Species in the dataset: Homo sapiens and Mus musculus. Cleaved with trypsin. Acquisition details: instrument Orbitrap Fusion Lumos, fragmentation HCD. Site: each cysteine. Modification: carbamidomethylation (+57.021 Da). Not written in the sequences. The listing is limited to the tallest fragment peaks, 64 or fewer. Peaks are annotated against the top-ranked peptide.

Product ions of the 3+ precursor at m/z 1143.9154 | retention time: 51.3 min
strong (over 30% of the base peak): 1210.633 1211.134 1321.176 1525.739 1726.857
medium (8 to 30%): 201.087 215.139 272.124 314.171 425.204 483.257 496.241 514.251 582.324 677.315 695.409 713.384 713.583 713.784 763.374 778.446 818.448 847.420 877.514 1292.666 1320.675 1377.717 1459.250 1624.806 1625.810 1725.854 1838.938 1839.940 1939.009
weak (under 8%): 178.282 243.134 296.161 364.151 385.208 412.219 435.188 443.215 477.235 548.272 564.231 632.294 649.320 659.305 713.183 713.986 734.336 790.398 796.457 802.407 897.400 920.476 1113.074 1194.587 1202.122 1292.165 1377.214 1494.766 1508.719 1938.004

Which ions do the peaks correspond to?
{"818.448": "y(7)+", "1194.587": "y(10)+ +FND", "1525.739": "y(13)+ +PAY", "763.374": "y(13)++", "1624.806": "y(14)+ +V", "1725.854": "y(15)+ +T", "1838.938": "y(16)+ +I", "1938.004": "y(17)+ +V", "1210.633": "y(22)++", "1292.165": "y(23)++ +Y", "1320.675": "y(24)++ +G", "1377.214": "y(25)++ +L", "243.134": "b(2)+ +EI", "314.171": "b(3)+ +A", "443.215": "b(4)+ +E", "514.251": "b(5)+ +A", "677.315": "b(6)+ +Y", "790.398": "b(7)+ +L", "847.420": "b(8)+ +G", "1508.719": "y(13)-NH3+", "1202.122": "y(22)-NH3++", "296.161": "b(3)-H2O+", "425.204": "b(4)-H2O+", "496.241": "b(5)-H2O+", "659.305": "b(6)-H2O+", "215.139": "a(2)+", "649.320": "a(6)+", "201.087": "internal-AE", "272.124": "internal-AEA", "364.151": "internal-EAY", "385.208": "internal-IAEA", "412.219": "internal-PVTN", "435.188": "internal-AEAY", "477.235": "internal-EAYL", "483.257": "internal-PVTNA", "582.324": "internal-PVTNAV", "1211.134": "y(22)++ isotope", "1292.666": "y(23)++ isotope", "1321.176": "y(24)++ isotope", "1625.810": "y(14)+ isotope", "1726.857": "y(15)+ isotope", "1839.940": "y(16)+ isotope", "1939.009": "y(17)+ isotope"}

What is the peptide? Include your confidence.
EIAEAYLGYPVTNAVITVPAYFNDSQRQATK
How sure: high
Other contenders: nothing close

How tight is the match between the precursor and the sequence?
The mass error is -0.3 ppm, as the calculated m/z is 1143.9157.

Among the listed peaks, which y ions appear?
y7, y10, y13, y14, y15, y16, y17, y22, y23, y24 and y25.

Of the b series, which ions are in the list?
b2, b3, b4, b5, b6, b7 and b8.